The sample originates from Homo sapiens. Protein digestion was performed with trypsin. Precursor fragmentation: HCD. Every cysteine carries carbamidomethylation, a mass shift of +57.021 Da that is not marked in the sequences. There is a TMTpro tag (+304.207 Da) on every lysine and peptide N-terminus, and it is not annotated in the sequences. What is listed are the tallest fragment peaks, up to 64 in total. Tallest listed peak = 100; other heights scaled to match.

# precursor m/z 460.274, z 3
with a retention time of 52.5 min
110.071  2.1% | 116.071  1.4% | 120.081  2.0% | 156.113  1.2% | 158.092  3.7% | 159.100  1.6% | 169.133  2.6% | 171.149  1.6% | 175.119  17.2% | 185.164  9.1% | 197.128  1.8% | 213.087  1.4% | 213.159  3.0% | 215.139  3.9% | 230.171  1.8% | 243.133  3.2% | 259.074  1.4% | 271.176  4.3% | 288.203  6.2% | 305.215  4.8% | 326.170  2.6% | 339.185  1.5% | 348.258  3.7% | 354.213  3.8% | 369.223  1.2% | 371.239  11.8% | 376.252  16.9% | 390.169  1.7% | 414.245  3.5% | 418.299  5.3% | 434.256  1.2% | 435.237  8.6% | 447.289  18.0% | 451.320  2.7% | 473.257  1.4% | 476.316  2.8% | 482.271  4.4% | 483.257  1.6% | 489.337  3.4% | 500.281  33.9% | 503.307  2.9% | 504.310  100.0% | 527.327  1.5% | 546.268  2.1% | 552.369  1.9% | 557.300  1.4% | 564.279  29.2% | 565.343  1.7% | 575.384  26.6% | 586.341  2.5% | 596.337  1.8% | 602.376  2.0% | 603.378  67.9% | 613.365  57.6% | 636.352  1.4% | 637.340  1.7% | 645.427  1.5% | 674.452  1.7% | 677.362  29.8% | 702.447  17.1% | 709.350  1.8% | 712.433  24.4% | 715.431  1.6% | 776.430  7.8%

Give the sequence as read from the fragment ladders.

A precursor at m/z 460.274 with charge 3+ means a neutral mass of 1377.800 Da.

y ions read from the C-terminal end; the starting point is water plus a proton (19.018):
y1 175.119: +156.101 = R
y2 288.203: +113.084 = L/I
y3 435.237: +147.034 = M(+15.99)
y4 564.279: +129.042 = E
y5 677.362: +113.083 = L/I
y6 776.430: +99.068 = V
From: last y ion; to: whole peptide (MH+); difference: 602.38 = an open gap

The b series goes from the N-terminus, and its starting value is a proton (1.007):
b1 376.252: +375.245 = A with the terminal +304.21
b2 447.289: +71.037 = A
b3 504.310: +57.021 = G
b4 603.378: +99.068 = V
b5 702.447: +99.069 = V

The matched peptide is AAGVVLEM[Oxidation]IR, calculated mass 1377.797 Da. The ladders do not distinguish L from I.

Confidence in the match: confident, 99%
Peak assignments:
- y1-NH3, 158.092
- y1, 175.119
- internal-VL-CO, 185.164
- internal-VL, 213.159
- internal-LE-CO, 215.139
- internal-LE, 243.133
- y2-NH3, 271.176
- y2, 288.203
- intact tag, 305.215
- y5 2+, 339.185
- a1, 348.258
- y3-CH4SO, 371.239
- b1, 376.252
- internal-LEM[Oxidation], 390.169
- y3, 435.237
- b2, 447.289
- a3, 476.316
- y4-CH4SO, 500.281
- b3, 504.310
- y4-H2O, 546.268
- y4, 564.279
- a4, 575.384
- b4, 603.378
- y5-CH4SO, 613.365
- a5, 674.452
- y5, 677.362
- b5, 702.447
- y6-CH4SO, 712.433
- y6, 776.430